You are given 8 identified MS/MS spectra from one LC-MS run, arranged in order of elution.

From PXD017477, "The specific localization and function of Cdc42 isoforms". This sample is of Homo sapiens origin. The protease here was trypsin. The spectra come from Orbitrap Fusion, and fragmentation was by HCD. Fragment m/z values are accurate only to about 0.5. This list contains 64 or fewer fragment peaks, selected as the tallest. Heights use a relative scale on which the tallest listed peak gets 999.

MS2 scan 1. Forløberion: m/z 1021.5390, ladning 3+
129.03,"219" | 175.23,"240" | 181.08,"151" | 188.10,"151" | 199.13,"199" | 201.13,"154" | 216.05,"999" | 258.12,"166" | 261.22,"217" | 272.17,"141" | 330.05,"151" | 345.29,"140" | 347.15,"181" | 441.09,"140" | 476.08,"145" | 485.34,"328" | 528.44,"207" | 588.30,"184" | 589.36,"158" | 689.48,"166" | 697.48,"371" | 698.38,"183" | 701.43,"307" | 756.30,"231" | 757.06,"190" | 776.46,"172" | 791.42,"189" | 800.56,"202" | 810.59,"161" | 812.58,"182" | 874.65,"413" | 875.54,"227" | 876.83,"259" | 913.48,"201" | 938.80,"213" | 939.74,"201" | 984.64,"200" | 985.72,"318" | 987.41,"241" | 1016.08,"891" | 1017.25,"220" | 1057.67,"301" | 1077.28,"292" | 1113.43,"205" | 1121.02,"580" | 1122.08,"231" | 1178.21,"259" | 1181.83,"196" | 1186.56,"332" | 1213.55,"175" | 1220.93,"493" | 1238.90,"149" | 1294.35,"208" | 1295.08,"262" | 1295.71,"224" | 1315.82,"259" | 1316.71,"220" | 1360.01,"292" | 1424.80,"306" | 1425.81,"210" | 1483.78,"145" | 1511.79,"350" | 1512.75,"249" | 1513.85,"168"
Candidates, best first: {"EQTEQILRDIQQHKEEAWVIGSVVAR": "90%"}
Peak annotations:
129.03,"219" = unassigned | 175.23,"240" = y1 | 181.08,"151" = unassigned | 188.10,"151" = unassigned | 199.13,"199" = unassigned | 201.13,"154" = unassigned | 216.05,"999" = unassigned | 258.12,"166" = b2 | 261.22,"217" = unassigned | 272.17,"141" = unassigned | 330.05,"151" = unassigned | 345.29,"140" = y3 | 347.15,"181" = unassigned | 441.09,"140" = unassigned | 476.08,"145" = unassigned | 485.34,"328" = unassigned | 528.44,"207" = unassigned | 588.30,"184" = y6 | 589.36,"158" = unassigned | 689.48,"166" = y18^3 | 697.48,"371" = unassigned | 698.38,"183" = unassigned | 701.43,"307" = y7 | 756.30,"231" = unassigned | 757.06,"190" = unassigned | 776.46,"172" = unassigned | 791.42,"189" = y14^2 | 800.56,"202" = y8 | 810.59,"161" = b13^2 | 812.58,"182" = unassigned | 874.65,"413" = b14^2 | 875.54,"227" = unassigned | 876.83,"259" = unassigned | 913.48,"201" = unassigned | 938.80,"213" = unassigned | 939.74,"201" = unassigned | 984.64,"200" = unassigned | 985.72,"318" = unassigned | 987.41,"241" = unassigned | 1016.08,"891" = unassigned | 1017.25,"220" = unassigned | 1057.67,"301" = y10 | 1077.28,"292" = unassigned | 1113.43,"205" = b9 | 1121.02,"580" = unassigned | 1122.08,"231" = unassigned | 1178.21,"259" = unassigned | 1181.83,"196" = b19^2 | 1186.56,"332" = y11 | 1213.55,"175" = unassigned | 1220.93,"493" = unassigned | 1238.90,"149" = unassigned | 1294.35,"208" = unassigned | 1295.08,"262" = unassigned | 1295.71,"224" = unassigned | 1315.82,"259" = y12 | 1316.71,"220" = y12 iso1 | 1360.01,"292" = b23^2 | 1424.80,"306" = unassigned | 1425.81,"210" = unassigned | 1483.78,"145" = unassigned | 1511.79,"350" = unassigned | 1512.75,"249" = unassigned | 1513.85,"168" = unassigned

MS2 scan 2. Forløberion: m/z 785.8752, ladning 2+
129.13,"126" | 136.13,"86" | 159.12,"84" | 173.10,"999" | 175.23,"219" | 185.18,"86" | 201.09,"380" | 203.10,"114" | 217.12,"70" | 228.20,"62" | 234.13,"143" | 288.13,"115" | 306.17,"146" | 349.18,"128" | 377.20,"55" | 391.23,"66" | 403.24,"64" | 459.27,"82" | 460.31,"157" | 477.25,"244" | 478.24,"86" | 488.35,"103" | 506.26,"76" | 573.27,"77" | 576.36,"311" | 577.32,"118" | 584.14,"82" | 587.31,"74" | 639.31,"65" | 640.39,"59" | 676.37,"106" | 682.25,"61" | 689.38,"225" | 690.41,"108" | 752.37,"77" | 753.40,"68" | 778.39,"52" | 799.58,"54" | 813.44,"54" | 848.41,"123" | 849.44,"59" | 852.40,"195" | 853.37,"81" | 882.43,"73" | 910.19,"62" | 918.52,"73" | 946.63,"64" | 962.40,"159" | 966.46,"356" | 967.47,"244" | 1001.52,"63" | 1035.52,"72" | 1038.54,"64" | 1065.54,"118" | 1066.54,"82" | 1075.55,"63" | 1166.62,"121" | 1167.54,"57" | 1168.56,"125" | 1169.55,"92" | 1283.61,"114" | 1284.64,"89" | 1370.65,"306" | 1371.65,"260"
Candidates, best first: {"SLSDCVNYIVQDSK": "90%"}
Peak annotations:
129.13,"126" = y1-H2O | 136.13,"86" = imm Y | 159.12,"84" = unassigned | 173.10,"999" = a2 | 175.23,"219" = unassigned | 185.18,"86" = unassigned | 201.09,"380" = b2 | 203.10,"114" = unassigned | 217.12,"70" = y2-NH3 | 228.20,"62" = unassigned | 234.13,"143" = y2 | 288.13,"115" = b3 | 306.17,"146" = unassigned | 349.18,"128" = y3 | 377.20,"55" = unassigned | 391.23,"66" = unassigned | 403.24,"64" = b4 | 459.27,"82" = y4-H2O | 460.31,"157" = unassigned | 477.25,"244" = y4 | 478.24,"86" = y4 iso1 | 488.35,"103" = unassigned | 506.26,"76" = b5 | 573.27,"77" = unassigned | 576.36,"311" = y5 | 577.32,"118" = y5 iso1 | 584.14,"82" = unassigned | 587.31,"74" = b6-H2O | 639.31,"65" = unassigned | 640.39,"59" = unassigned | 676.37,"106" = unassigned | 682.25,"61" = unassigned | 689.38,"225" = y6 | 690.41,"108" = y6 iso1 | 752.37,"77" = unassigned | 753.40,"68" = unassigned | 778.39,"52" = unassigned | 799.58,"54" = unassigned | 813.44,"54" = unassigned | 848.41,"123" = unassigned | 849.44,"59" = unassigned | 852.40,"195" = y7 | 853.37,"81" = y7 iso1 | 882.43,"73" = b8 | 910.19,"62" = unassigned | 918.52,"73" = unassigned | 946.63,"64" = unassigned | 962.40,"159" = unassigned | 966.46,"356" = y8 | 967.47,"244" = y8 iso1 | 1001.52,"63" = unassigned | 1035.52,"72" = unassigned | 1038.54,"64" = unassigned | 1065.54,"118" = y9 | 1066.54,"82" = y9 iso1 | 1075.55,"63" = unassigned | 1166.62,"121" = unassigned | 1167.54,"57" = unassigned | 1168.56,"125" = y10 | 1169.55,"92" = y10 iso1 | 1283.61,"114" = y11 | 1284.64,"89" = y11 iso1 | 1370.65,"306" = y12 | 1371.65,"260" = y12 iso1

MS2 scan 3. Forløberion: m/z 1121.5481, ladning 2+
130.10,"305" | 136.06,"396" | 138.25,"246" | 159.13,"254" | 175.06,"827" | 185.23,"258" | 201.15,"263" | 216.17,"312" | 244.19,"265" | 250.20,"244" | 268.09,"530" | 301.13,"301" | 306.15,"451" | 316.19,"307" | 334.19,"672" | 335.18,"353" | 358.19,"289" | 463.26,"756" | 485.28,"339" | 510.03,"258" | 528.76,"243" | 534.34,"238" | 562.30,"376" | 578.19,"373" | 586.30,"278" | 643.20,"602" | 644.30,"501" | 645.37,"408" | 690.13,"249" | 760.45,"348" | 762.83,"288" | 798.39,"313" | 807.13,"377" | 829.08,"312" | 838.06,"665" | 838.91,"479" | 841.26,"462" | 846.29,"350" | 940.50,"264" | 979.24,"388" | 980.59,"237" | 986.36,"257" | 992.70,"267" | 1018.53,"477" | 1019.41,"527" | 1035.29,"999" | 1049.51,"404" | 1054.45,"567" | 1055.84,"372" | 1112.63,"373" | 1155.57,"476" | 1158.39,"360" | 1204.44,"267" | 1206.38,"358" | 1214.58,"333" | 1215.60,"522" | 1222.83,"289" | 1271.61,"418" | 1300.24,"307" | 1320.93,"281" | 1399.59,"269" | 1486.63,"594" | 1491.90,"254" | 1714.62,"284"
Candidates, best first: {"ITALEDISTEDGDRLYSLCK": "90%"}
Peak annotations:
130.10,"305" = unassigned | 136.06,"396" = imm Y | 138.25,"246" = unassigned | 159.13,"254" = unassigned | 175.06,"827" = unassigned | 185.23,"258" = unassigned | 201.15,"263" = unassigned | 216.17,"312" = unassigned | 244.19,"265" = unassigned | 250.20,"244" = y2 | 268.09,"530" = b3-H2O | 301.13,"301" = unassigned | 306.15,"451" = unassigned | 316.19,"307" = unassigned | 334.19,"672" = unassigned | 335.18,"353" = unassigned | 358.19,"289" = unassigned | 463.26,"756" = unassigned | 485.28,"339" = unassigned | 510.03,"258" = b5-H2O | 528.76,"243" = unassigned | 534.34,"238" = unassigned | 562.30,"376" = unassigned | 578.19,"373" = unassigned | 586.30,"278" = unassigned | 643.20,"602" = b6 | 644.30,"501" = unassigned | 645.37,"408" = unassigned | 690.13,"249" = unassigned | 760.45,"348" = unassigned | 762.83,"288" = unassigned | 798.39,"313" = unassigned | 807.13,"377" = unassigned | 829.08,"312" = unassigned | 838.06,"665" = unassigned | 838.91,"479" = unassigned | 841.26,"462" = unassigned | 846.29,"350" = unassigned | 940.50,"264" = b17^2 | 979.24,"388" = y17^2 | 980.59,"237" = y8-NH3 | 986.36,"257" = unassigned | 992.70,"267" = unassigned | 1018.53,"477" = unassigned | 1019.41,"527" = unassigned | 1035.29,"999" = unassigned | 1049.51,"404" = unassigned | 1054.45,"567" = y9 | 1055.84,"372" = unassigned | 1112.63,"373" = prec-H2O^2 | 1155.57,"476" = unassigned | 1158.39,"360" = unassigned | 1204.44,"267" = unassigned | 1206.38,"358" = unassigned | 1214.58,"333" = unassigned | 1215.60,"522" = unassigned | 1222.83,"289" = unassigned | 1271.61,"418" = unassigned | 1300.24,"307" = unassigned | 1320.93,"281" = unassigned | 1399.59,"269" = y12 | 1486.63,"594" = y13 | 1491.90,"254" = unassigned | 1714.62,"284" = y15

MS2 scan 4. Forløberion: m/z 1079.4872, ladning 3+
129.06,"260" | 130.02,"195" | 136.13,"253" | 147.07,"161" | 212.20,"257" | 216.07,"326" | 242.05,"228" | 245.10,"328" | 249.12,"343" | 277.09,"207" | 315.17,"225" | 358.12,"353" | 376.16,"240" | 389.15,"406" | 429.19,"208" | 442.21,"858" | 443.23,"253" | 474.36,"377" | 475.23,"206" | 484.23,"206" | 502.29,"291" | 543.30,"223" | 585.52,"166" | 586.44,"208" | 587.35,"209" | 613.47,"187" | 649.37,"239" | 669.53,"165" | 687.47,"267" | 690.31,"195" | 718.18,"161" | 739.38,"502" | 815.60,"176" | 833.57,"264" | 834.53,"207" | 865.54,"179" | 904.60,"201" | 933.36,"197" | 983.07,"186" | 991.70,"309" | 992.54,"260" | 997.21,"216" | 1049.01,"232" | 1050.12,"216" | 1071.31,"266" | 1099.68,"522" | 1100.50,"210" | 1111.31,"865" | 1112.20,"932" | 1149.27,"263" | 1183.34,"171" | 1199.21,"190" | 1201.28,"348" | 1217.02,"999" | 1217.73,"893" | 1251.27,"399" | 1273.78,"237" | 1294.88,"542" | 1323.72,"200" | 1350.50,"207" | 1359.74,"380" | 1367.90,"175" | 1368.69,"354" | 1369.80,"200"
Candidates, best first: {"GSDELFSTCVTNGPFIMSSNSASAANGNDSKK": "90%"}
Peak annotations:
129.06,"260" = unassigned | 130.02,"195" = unassigned | 136.13,"253" = unassigned | 147.07,"161" = y1 | 212.20,"257" = unassigned | 216.07,"326" = unassigned | 242.05,"228" = b3-H2O | 245.10,"328" = unassigned | 249.12,"343" = unassigned | 277.09,"207" = unassigned | 315.17,"225" = unassigned | 358.12,"353" = unassigned | 376.16,"240" = unassigned | 389.15,"406" = b4 | 429.19,"208" = unassigned | 442.21,"858" = unassigned | 443.23,"253" = unassigned | 474.36,"377" = unassigned | 475.23,"206" = unassigned | 484.23,"206" = b5-H2O | 502.29,"291" = b5 | 543.30,"223" = unassigned | 585.52,"166" = unassigned | 586.44,"208" = unassigned | 587.35,"209" = unassigned | 613.47,"187" = unassigned | 649.37,"239" = b6 | 669.53,"165" = unassigned | 687.47,"267" = unassigned | 690.31,"195" = unassigned | 718.18,"161" = unassigned | 739.38,"502" = unassigned | 815.60,"176" = unassigned | 833.57,"264" = y8 | 834.53,"207" = unassigned | 865.54,"179" = unassigned | 904.60,"201" = y9 | 933.36,"197" = unassigned | 983.07,"186" = y20-H2O^2 | 991.70,"309" = y10 | 992.54,"260" = unassigned | 997.21,"216" = unassigned | 1049.01,"232" = y21^2 | 1050.12,"216" = unassigned | 1071.31,"266" = unassigned | 1099.68,"522" = y22^2 | 1100.50,"210" = unassigned | 1111.31,"865" = unassigned | 1112.20,"932" = unassigned | 1149.27,"263" = y23^2 | 1183.34,"171" = unassigned | 1199.21,"190" = unassigned | 1201.28,"348" = unassigned | 1217.02,"999" = unassigned | 1217.73,"893" = unassigned | 1251.27,"399" = y25^2 | 1273.78,"237" = unassigned | 1294.88,"542" = y26^2 | 1323.72,"200" = b27^2 | 1350.50,"207" = y14 | 1359.74,"380" = unassigned | 1367.90,"175" = unassigned | 1368.69,"354" = unassigned | 1369.80,"200" = unassigned

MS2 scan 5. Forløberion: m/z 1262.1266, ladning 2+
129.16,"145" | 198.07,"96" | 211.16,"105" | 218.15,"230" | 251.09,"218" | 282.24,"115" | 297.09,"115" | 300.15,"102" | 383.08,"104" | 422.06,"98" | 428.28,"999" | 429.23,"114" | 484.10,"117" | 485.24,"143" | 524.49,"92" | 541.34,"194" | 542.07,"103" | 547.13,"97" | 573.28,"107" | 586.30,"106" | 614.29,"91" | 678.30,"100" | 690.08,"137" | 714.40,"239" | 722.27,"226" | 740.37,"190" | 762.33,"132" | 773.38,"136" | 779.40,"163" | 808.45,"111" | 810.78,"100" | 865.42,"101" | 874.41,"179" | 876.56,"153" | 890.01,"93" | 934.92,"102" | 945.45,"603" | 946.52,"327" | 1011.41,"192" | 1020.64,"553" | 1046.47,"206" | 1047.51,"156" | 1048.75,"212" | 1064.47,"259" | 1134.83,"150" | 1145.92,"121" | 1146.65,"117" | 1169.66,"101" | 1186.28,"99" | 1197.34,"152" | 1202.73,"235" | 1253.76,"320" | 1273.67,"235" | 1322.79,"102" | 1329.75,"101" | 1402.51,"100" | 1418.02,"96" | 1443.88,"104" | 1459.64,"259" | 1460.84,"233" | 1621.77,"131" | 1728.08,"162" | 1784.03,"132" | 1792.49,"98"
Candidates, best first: {"GQAGGGGPGTGPGLGEAGSLATCELPLAK": "90%"}
Peak annotations:
129.16,"145" = y1-H2O | 198.07,"96" = unassigned | 211.16,"105" = unassigned | 218.15,"230" = y2 | 251.09,"218" = unassigned | 282.24,"115" = unassigned | 297.09,"115" = b4-NH3 | 300.15,"102" = unassigned | 383.08,"104" = unassigned | 422.06,"98" = unassigned | 428.28,"999" = y4 | 429.23,"114" = y4 iso1 | 484.10,"117" = unassigned | 485.24,"143" = b7 | 524.49,"92" = unassigned | 541.34,"194" = y5 | 542.07,"103" = unassigned | 547.13,"97" = unassigned | 573.28,"107" = unassigned | 586.30,"106" = unassigned | 614.29,"91" = unassigned | 678.30,"100" = unassigned | 690.08,"137" = unassigned | 714.40,"239" = unassigned | 722.27,"226" = b10-H2O | 740.37,"190" = b10 | 762.33,"132" = unassigned | 773.38,"136" = y7 | 779.40,"163" = b11-H2O | 808.45,"111" = unassigned | 810.78,"100" = unassigned | 865.42,"101" = unassigned | 874.41,"179" = y8 | 876.56,"153" = unassigned | 890.01,"93" = unassigned | 934.92,"102" = unassigned | 945.45,"603" = y9 | 946.52,"327" = y9 iso1 | 1011.41,"192" = unassigned | 1020.64,"553" = unassigned | 1046.47,"206" = b14-H2O | 1047.51,"156" = unassigned | 1048.75,"212" = y23^2 | 1064.47,"259" = b14 | 1134.83,"150" = unassigned | 1145.92,"121" = unassigned | 1146.65,"117" = unassigned | 1169.66,"101" = y27^2 | 1186.28,"99" = unassigned | 1197.34,"152" = unassigned | 1202.73,"235" = y12 | 1253.76,"320" = unassigned | 1273.67,"235" = y13 | 1322.79,"102" = unassigned | 1329.75,"101" = unassigned | 1402.51,"100" = unassigned | 1418.02,"96" = unassigned | 1443.88,"104" = unassigned | 1459.64,"259" = y15 | 1460.84,"233" = y15 iso1 | 1621.77,"131" = a21 | 1728.08,"162" = unassigned | 1784.03,"132" = y19 | 1792.49,"98" = unassigned

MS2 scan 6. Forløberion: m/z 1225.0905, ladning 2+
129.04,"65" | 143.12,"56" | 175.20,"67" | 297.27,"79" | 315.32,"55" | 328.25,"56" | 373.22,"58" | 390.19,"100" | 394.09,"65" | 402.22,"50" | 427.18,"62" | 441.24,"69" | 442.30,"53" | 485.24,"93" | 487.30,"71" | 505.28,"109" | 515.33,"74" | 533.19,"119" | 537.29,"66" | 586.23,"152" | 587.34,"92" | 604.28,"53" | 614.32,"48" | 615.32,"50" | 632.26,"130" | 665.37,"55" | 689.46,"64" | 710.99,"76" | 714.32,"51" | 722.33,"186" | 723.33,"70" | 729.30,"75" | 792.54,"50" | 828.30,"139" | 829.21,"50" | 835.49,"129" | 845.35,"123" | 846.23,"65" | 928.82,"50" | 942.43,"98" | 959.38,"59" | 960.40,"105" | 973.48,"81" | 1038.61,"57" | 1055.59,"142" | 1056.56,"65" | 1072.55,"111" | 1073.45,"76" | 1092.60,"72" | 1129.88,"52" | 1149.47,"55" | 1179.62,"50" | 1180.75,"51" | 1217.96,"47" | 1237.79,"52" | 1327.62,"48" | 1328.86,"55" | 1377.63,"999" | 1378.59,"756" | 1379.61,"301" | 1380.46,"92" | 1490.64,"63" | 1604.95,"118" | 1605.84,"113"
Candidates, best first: {"GSDCGIVNVNIPTSGAEIGGAFGGEK": "90%"}
Peak annotations:
129.04,"65" = y1-H2O | 143.12,"56" = unassigned | 175.20,"67" = unassigned | 297.27,"79" = unassigned | 315.32,"55" = unassigned | 328.25,"56" = unassigned | 373.22,"58" = y4-NH3 | 390.19,"100" = y4 | 394.09,"65" = unassigned | 402.22,"50" = b5-H2O | 427.18,"62" = unassigned | 441.24,"69" = unassigned | 442.30,"53" = unassigned | 485.24,"93" = unassigned | 487.30,"71" = unassigned | 505.28,"109" = a6 | 515.33,"74" = b6-H2O | 533.19,"119" = b6 | 537.29,"66" = y5 | 586.23,"152" = unassigned | 587.34,"92" = unassigned | 604.28,"53" = a7 | 614.32,"48" = b7-H2O | 615.32,"50" = unassigned | 632.26,"130" = b7 | 665.37,"55" = y7 | 689.46,"64" = y15^2 | 710.99,"76" = unassigned | 714.32,"51" = unassigned | 722.33,"186" = y8 | 723.33,"70" = y8 iso1 | 729.30,"75" = b8-NH3 | 792.54,"50" = unassigned | 828.30,"139" = b9-NH3 | 829.21,"50" = b9-NH3 iso1 | 835.49,"129" = y9 | 845.35,"123" = b9 | 846.23,"65" = b9 iso1 | 928.82,"50" = unassigned | 942.43,"98" = b10-NH3 | 959.38,"59" = b10 | 960.40,"105" = unassigned | 973.48,"81" = unassigned | 1038.61,"57" = unassigned | 1055.59,"142" = b11-NH3 | 1056.56,"65" = b11-NH3 iso1 | 1072.55,"111" = b11 | 1073.45,"76" = b11 iso1 | 1092.60,"72" = y12 | 1129.88,"52" = unassigned | 1149.47,"55" = unassigned | 1179.62,"50" = y13 | 1180.75,"51" = unassigned | 1217.96,"47" = unassigned | 1237.79,"52" = unassigned | 1327.62,"48" = unassigned | 1328.86,"55" = unassigned | 1377.63,"999" = y15 | 1378.59,"756" = y15 iso1 | 1379.61,"301" = unassigned | 1380.46,"92" = unassigned | 1490.64,"63" = y16 | 1604.95,"118" = y17 | 1605.84,"113" = y17 iso1

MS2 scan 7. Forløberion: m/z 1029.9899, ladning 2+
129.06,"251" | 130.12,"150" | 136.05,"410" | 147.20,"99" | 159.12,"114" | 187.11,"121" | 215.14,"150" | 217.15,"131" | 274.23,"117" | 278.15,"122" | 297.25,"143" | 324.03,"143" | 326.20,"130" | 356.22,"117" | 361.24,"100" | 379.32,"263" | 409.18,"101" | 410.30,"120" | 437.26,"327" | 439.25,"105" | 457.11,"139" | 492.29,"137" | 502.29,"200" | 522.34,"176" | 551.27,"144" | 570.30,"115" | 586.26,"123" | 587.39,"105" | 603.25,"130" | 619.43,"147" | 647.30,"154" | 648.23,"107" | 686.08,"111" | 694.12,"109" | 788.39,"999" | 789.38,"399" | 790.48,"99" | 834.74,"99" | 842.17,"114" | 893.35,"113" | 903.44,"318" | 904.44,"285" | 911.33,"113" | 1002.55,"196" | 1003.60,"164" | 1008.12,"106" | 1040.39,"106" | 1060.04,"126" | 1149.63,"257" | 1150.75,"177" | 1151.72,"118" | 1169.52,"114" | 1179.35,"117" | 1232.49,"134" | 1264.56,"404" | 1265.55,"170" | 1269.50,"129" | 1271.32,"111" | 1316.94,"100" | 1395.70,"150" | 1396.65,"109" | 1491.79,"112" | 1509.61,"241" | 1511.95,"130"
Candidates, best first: {"LCYGLNMDFVDPAQITMK": "90%"}
Peak annotations:
129.06,"251" = y1-H2O | 130.12,"150" = unassigned | 136.05,"410" = imm Y | 147.20,"99" = y1 | 159.12,"114" = unassigned | 187.11,"121" = unassigned | 215.14,"150" = unassigned | 217.15,"131" = b2 | 274.23,"117" = unassigned | 278.15,"122" = y2 | 297.25,"143" = unassigned | 324.03,"143" = unassigned | 326.20,"130" = unassigned | 356.22,"117" = unassigned | 361.24,"100" = y3-H2O | 379.32,"263" = y3 | 409.18,"101" = a4 | 410.30,"120" = unassigned | 437.26,"327" = b4 | 439.25,"105" = unassigned | 457.11,"139" = unassigned | 492.29,"137" = y4 | 502.29,"200" = unassigned | 522.34,"176" = a5 | 551.27,"144" = unassigned | 570.30,"115" = unassigned | 586.26,"123" = unassigned | 587.39,"105" = unassigned | 603.25,"130" = y5-NH3 | 619.43,"147" = unassigned | 647.30,"154" = b6-NH3 | 648.23,"107" = unassigned | 686.08,"111" = unassigned | 694.12,"109" = unassigned | 788.39,"999" = y7 | 789.38,"399" = y7 iso1 | 790.48,"99" = unassigned | 834.74,"99" = unassigned | 842.17,"114" = unassigned | 893.35,"113" = b8-NH3 | 903.44,"318" = y8 | 904.44,"285" = unassigned | 911.33,"113" = unassigned | 1002.55,"196" = y9 | 1003.60,"164" = unassigned | 1008.12,"106" = unassigned | 1040.39,"106" = b9-NH3 | 1060.04,"126" = unassigned | 1149.63,"257" = y10 | 1150.75,"177" = y10 iso1 | 1151.72,"118" = unassigned | 1169.52,"114" = unassigned | 1179.35,"117" = unassigned | 1232.49,"134" = unassigned | 1264.56,"404" = y11 | 1265.55,"170" = y11 iso1 | 1269.50,"129" = unassigned | 1271.32,"111" = unassigned | 1316.94,"100" = unassigned | 1395.70,"150" = y12 | 1396.65,"109" = y12 iso1 | 1491.79,"112" = y13-H2O | 1509.61,"241" = y13 | 1511.95,"130" = unassigned

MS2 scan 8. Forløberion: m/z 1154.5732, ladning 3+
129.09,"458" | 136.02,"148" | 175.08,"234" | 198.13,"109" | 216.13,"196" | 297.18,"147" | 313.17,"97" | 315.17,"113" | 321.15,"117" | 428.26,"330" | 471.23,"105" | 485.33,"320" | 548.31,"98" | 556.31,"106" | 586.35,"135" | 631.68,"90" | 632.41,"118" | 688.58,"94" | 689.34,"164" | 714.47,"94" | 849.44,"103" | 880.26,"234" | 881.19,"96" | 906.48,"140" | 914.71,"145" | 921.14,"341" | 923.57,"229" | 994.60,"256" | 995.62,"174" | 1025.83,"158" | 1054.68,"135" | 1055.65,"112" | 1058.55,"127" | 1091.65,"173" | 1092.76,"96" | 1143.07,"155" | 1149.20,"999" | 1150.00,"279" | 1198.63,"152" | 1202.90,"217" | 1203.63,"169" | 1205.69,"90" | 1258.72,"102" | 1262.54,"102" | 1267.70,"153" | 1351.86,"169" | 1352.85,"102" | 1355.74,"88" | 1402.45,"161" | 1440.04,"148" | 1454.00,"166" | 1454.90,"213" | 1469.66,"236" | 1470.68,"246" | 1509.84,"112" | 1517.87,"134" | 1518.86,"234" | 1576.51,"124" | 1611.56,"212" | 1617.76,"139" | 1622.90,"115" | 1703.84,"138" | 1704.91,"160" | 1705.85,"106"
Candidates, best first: {"KLADQCTGLQGFLVFHSFGGGTGSGFTSLLMER": "90%"}
Peak annotations:
129.09,"458" = unassigned | 136.02,"148" = unassigned | 175.08,"234" = y1 | 198.13,"109" = unassigned | 216.13,"196" = unassigned | 297.18,"147" = unassigned | 313.17,"97" = b3 | 315.17,"113" = unassigned | 321.15,"117" = unassigned | 428.26,"330" = b4 | 471.23,"105" = unassigned | 485.33,"320" = unassigned | 548.31,"98" = y4 | 556.31,"106" = b5 | 586.35,"135" = unassigned | 631.68,"90" = unassigned | 632.41,"118" = unassigned | 688.58,"94" = b13^2 | 689.34,"164" = unassigned | 714.47,"94" = unassigned | 849.44,"103" = y7 | 880.26,"234" = b16^2 | 881.19,"96" = unassigned | 906.48,"140" = unassigned | 914.71,"145" = unassigned | 921.14,"341" = y18^2 | 923.57,"229" = b17^2 | 994.60,"256" = y19^2 | 995.62,"174" = unassigned | 1025.83,"158" = b19^2 | 1054.68,"135" = unassigned | 1055.65,"112" = unassigned | 1058.55,"127" = b10 | 1091.65,"173" = y21-H2O^2 | 1092.76,"96" = unassigned | 1143.07,"155" = unassigned | 1149.20,"999" = unassigned | 1150.00,"279" = unassigned | 1198.63,"152" = unassigned | 1202.90,"217" = y23^2 | 1203.63,"169" = unassigned | 1205.69,"90" = unassigned | 1258.72,"102" = unassigned | 1262.54,"102" = b12 | 1267.70,"153" = unassigned | 1351.86,"169" = y26^2 | 1352.85,"102" = unassigned | 1355.74,"88" = y13 | 1402.45,"161" = y27^2 | 1440.04,"148" = unassigned | 1454.00,"166" = y28^2 | 1454.90,"213" = unassigned | 1469.66,"236" = y15 | 1470.68,"246" = y15 iso1 | 1509.84,"112" = unassigned | 1517.87,"134" = y29^2 | 1518.86,"234" = unassigned | 1576.51,"124" = unassigned | 1611.56,"212" = unassigned | 1617.76,"139" = unassigned | 1622.90,"115" = unassigned | 1703.84,"138" = y17 | 1704.91,"160" = y17 iso1 | 1705.85,"106" = unassigned